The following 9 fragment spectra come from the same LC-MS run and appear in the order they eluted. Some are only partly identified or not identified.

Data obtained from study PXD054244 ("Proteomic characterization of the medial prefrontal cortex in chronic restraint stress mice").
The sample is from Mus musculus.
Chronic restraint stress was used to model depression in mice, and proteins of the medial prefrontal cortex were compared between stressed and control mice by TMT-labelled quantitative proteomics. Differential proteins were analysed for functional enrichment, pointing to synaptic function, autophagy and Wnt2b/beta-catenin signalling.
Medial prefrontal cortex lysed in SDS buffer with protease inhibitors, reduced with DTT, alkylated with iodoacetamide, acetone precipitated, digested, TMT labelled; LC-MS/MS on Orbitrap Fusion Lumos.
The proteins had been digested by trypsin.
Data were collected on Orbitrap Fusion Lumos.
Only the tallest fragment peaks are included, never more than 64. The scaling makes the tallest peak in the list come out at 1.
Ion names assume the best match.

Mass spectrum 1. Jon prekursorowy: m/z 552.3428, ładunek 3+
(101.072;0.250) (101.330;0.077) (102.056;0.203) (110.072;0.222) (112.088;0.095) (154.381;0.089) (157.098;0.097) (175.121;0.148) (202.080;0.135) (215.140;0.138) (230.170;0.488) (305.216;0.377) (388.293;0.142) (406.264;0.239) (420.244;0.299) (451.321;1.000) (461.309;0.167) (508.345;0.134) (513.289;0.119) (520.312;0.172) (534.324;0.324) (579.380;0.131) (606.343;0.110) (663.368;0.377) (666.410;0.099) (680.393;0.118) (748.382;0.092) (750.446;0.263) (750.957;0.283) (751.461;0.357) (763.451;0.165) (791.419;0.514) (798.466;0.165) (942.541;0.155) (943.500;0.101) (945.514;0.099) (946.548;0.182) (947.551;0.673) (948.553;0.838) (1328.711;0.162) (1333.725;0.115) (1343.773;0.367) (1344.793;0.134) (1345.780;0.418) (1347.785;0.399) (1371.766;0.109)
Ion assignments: none
Best candidate: unknown

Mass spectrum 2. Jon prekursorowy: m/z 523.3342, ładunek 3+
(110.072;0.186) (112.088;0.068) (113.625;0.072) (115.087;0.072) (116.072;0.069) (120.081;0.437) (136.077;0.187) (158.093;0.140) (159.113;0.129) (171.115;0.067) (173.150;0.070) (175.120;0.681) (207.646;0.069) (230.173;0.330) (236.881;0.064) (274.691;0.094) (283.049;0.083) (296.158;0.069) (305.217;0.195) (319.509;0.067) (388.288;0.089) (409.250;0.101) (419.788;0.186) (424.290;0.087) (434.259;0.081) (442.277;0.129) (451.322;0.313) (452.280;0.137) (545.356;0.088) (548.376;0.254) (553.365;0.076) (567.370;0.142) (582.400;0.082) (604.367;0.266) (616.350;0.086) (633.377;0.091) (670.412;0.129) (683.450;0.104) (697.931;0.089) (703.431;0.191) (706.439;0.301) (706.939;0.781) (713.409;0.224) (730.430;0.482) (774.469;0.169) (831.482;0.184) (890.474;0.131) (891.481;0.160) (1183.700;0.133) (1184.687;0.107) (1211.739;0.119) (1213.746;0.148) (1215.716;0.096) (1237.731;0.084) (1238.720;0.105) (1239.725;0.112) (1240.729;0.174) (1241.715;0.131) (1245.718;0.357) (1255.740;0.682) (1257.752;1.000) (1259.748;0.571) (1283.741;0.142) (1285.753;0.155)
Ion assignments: y1 = 175.120; y6 = 730.430; F immonium = 120.081; y6-NH3 = 713.409; cleaved tag = 305.217; b2 2+ = 419.788; y7 = 831.482; b5 2+ = 567.370; y1-NH3 = 158.093; internal PPTL = 409.250; y5 = 633.377; y5-NH3 = 616.350; R-NH3 immonium = 112.088
Best candidate: (+304.21)-K(+304.21)TPPTLFR (90%)
Modifications: a TMTpro tag on the N-terminus and a TMTpro tag on K1; Precursor error: +4.1 ppm; Source protein: Phospholipid-transporting ATPase IB (Atp8a2, P98200); Position in protein: 1100-1107; Species: Mus musculus

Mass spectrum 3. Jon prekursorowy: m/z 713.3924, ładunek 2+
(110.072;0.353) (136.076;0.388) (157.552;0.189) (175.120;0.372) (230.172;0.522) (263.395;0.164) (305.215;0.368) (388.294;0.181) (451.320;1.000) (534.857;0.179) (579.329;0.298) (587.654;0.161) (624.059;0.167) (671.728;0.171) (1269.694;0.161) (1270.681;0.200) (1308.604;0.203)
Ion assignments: none
Best candidate: no confident match

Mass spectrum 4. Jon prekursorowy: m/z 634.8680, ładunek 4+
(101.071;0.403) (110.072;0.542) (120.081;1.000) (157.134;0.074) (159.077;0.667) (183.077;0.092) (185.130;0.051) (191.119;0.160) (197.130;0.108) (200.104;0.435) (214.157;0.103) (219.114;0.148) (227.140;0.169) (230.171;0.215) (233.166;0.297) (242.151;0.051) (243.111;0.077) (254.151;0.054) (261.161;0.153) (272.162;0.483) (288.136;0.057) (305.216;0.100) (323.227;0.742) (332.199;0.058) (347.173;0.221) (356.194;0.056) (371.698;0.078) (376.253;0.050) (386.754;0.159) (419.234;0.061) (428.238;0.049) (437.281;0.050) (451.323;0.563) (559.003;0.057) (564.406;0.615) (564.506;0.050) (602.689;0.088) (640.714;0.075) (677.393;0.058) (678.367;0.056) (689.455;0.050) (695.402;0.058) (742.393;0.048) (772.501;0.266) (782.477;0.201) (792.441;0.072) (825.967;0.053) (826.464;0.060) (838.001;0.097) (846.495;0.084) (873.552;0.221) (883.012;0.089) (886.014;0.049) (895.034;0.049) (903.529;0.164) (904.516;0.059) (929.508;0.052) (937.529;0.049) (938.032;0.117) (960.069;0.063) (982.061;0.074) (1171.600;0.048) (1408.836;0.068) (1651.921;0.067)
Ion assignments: none
Best candidate: none found

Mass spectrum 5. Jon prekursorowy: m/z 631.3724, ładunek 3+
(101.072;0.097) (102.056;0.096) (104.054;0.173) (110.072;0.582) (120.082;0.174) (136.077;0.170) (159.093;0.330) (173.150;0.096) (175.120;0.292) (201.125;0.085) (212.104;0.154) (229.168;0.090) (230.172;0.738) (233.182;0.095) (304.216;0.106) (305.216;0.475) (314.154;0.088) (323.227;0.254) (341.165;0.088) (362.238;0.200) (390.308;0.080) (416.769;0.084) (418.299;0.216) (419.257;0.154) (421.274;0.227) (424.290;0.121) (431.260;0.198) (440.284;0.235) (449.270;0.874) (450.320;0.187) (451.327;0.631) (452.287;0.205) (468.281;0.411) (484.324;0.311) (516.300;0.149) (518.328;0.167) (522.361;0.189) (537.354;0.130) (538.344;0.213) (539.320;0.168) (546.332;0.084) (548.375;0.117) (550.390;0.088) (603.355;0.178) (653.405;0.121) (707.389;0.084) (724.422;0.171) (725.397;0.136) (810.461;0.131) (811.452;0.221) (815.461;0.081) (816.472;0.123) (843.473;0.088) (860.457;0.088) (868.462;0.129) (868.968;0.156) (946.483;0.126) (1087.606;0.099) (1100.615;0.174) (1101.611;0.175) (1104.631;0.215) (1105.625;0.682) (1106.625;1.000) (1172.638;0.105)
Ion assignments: none
Best candidate: unknown

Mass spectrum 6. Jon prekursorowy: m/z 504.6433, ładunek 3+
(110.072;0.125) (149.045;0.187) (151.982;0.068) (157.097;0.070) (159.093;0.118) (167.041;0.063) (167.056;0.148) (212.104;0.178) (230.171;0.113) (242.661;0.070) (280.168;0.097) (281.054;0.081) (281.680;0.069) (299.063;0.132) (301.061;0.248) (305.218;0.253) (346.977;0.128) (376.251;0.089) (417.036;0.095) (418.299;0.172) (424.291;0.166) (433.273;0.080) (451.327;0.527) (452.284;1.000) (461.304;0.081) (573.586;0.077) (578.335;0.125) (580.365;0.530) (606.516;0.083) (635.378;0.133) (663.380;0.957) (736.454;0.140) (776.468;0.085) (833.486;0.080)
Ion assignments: b1 = 452.284; b3 = 663.380; y2 = 580.365; cleaved tag = 305.218; internal PN = 212.104; a1 = 424.291; y4 = 736.454; b4 = 776.468; b5 = 833.486; internal GV = 157.097; y2-H2O 2+ = 281.680
Best candidate: (+304.21)-FPNIGVEK(+304.21) (90%)
Modifications: a TMTpro tag on the N-terminus and a TMTpro tag on K8; Precursor error: +5.0 ppm; Source protein: Disintegrin and metalloproteinase domain-containing protein 10 (Adam10, O35598); Position in protein: 293-300; Species: Mus musculus

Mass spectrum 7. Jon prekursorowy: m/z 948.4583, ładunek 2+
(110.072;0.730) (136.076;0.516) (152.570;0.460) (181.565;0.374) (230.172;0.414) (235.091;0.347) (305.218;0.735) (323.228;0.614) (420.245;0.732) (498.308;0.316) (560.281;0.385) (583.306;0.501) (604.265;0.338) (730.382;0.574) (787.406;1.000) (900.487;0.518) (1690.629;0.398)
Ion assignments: none
Best candidate: none found

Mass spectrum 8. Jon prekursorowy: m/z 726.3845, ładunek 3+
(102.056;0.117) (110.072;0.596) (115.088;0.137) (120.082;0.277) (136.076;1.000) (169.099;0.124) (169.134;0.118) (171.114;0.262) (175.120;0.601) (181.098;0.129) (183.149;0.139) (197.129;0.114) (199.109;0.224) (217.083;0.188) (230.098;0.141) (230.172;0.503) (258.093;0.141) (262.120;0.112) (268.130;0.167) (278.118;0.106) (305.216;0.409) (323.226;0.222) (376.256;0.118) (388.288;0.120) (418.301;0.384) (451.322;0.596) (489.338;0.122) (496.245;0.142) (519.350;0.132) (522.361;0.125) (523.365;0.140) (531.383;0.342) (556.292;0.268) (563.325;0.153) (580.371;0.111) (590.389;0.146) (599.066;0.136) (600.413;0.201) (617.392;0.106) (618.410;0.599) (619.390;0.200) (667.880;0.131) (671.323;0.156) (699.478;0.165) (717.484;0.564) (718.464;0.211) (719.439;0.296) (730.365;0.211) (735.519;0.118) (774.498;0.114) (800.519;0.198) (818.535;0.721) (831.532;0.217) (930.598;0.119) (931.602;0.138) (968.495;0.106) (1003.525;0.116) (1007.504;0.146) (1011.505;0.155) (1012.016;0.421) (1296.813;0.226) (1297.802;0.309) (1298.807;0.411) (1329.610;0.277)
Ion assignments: Y immonium = 136.076; y1 = 175.120; cleaved tag = 305.216; b4 = 719.439; F immonium = 120.082; y4 = 556.292; y5 = 671.323; b3 = 590.389; b2 = 519.350; E immonium = 102.056
Best candidate: (+304.21)-TLAELPEEYRDFYAR (60%); other (40%)

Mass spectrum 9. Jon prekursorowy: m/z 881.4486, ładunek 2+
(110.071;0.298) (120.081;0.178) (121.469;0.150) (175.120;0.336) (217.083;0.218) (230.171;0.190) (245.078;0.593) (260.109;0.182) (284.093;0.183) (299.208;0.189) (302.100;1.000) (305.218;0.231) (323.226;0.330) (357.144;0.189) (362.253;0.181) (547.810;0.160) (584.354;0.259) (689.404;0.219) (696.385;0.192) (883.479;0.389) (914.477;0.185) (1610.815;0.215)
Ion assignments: none
Best candidate: no reliable match